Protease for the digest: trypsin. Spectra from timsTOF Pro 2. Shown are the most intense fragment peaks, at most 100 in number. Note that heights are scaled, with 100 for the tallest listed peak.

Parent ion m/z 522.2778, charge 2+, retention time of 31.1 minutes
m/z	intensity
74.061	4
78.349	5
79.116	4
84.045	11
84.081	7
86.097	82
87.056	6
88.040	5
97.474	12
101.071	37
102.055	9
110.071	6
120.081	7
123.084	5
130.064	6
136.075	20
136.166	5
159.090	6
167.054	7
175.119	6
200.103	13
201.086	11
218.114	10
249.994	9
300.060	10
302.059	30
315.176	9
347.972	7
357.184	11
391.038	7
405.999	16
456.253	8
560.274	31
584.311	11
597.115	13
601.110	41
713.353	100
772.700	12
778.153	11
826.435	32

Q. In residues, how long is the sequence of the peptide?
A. A total of 9 residues.

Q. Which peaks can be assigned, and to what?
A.
b6+ 713.353
imm. L/I 86.097
imm. Q 101.071
b7+ 826.435
y2-H2O+ 200.103
b6++ 357.184
y2-NH3+ 201.086
b5+ 584.311
imm. E-H2O 84.045
y2+ 218.114
imm. E 102.055
b4+ 456.253

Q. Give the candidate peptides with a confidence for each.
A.
  ARIDQELQA, 95%

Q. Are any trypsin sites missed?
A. Cleavage was missed after R2, for a total of 1.

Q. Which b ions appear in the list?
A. b4, b5, b6 and b7.

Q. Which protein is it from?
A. DNA/RNA-binding protein Alba-like domain-containing protein (GSPATT00006317001, A0C4V1), residues 105 to 113 (not unique: other genes encoding it, 3).